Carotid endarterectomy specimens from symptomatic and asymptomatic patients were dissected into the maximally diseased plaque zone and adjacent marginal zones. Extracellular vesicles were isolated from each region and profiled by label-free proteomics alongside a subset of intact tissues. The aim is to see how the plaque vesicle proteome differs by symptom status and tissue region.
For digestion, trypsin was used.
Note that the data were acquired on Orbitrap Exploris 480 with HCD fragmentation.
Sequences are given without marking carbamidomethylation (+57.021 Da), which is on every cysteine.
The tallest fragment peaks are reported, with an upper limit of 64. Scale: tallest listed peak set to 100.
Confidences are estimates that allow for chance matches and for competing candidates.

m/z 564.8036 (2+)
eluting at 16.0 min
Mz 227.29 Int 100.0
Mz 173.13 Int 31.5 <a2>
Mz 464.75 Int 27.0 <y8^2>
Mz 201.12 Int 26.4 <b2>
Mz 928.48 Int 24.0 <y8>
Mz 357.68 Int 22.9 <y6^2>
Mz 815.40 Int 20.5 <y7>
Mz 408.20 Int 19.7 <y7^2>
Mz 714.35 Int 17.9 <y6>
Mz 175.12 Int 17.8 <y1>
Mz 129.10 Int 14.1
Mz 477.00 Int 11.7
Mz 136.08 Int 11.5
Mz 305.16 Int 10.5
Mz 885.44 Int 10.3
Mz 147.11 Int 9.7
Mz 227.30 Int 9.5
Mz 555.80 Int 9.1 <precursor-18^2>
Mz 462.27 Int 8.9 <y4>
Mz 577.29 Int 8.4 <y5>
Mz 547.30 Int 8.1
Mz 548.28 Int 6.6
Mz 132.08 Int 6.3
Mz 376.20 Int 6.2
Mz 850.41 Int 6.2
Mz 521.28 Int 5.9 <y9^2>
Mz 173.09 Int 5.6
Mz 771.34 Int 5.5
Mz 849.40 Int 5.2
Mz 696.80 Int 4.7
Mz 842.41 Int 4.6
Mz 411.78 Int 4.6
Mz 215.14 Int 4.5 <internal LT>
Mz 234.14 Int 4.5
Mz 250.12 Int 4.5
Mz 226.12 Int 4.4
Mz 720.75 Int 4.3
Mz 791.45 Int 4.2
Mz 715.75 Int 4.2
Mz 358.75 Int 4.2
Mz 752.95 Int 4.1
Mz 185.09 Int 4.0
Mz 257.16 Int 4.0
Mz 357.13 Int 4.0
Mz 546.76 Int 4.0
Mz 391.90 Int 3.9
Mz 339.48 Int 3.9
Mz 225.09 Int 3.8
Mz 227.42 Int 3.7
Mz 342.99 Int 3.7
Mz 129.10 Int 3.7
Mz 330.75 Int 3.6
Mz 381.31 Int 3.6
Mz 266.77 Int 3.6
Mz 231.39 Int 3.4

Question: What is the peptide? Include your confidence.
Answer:
1) SILTHDSSIR - confident

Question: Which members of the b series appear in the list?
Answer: b2.

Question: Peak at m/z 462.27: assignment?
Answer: The peak at m/z 462.27 belongs to y4, i.e. the last 4 residues (SSIR), charge 1+.